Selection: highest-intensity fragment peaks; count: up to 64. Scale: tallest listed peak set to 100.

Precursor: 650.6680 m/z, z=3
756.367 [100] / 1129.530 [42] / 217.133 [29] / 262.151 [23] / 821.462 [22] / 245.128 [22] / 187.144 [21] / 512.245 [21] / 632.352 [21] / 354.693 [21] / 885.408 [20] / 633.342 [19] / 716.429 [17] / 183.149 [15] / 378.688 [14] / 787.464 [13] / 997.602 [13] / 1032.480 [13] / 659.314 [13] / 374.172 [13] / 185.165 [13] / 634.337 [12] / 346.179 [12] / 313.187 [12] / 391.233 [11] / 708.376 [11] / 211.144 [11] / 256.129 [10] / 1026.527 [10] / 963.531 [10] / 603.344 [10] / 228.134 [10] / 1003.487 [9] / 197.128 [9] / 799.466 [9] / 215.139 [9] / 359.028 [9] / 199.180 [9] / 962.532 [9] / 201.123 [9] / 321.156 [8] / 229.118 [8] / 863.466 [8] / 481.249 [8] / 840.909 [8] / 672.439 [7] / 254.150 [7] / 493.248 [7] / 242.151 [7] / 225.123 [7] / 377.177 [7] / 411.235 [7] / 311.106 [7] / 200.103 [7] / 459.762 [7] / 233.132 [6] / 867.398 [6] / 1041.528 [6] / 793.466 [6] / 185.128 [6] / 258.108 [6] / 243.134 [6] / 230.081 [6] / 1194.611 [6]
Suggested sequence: KSAGHVQLPFEPFSYSR, firm, 99%
Mods: none
Intensity explained: 55%
Backbone bonds with an ion: 9 of 16
Protein match: 4-hydroxy-3-methylbut-2-en-1-yl diphosphate synthase (flavodoxin) (ispG, Q8KG23)
Residues the ladder does not order: K1-H5, V6-Q7, S14-Y15, S16-R17
Ion assignments: y6 at 756.367, y9 at 1129.530, internal-PF-28 at 217.133, y2 at 262.151, b8 at 821.462, internal-PF at 245.128, y4 at 512.245, b7^2 at 354.693, y7 at 885.408, internal-LP-28 at 183.149, y6^2 at 378.688, y8 at 1032.480, y5 at 659.314, internal-PFE at 374.172, b7-17^2 at 346.179, b7 at 708.376, internal-LP at 211.144, internal-VQ at 228.134, y5-18^2 at 321.156, b5 at 481.249, internal-QL at 242.151, b8^2 at 411.235, b9^2 at 459.762, y7-18 at 867.398, a8 at 793.466

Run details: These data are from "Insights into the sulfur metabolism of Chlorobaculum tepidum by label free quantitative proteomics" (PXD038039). Material from Chlorobaculum tepidum TLS was analysed. Enzyme: trypsin. Spectra were acquired by HCD fragmentation.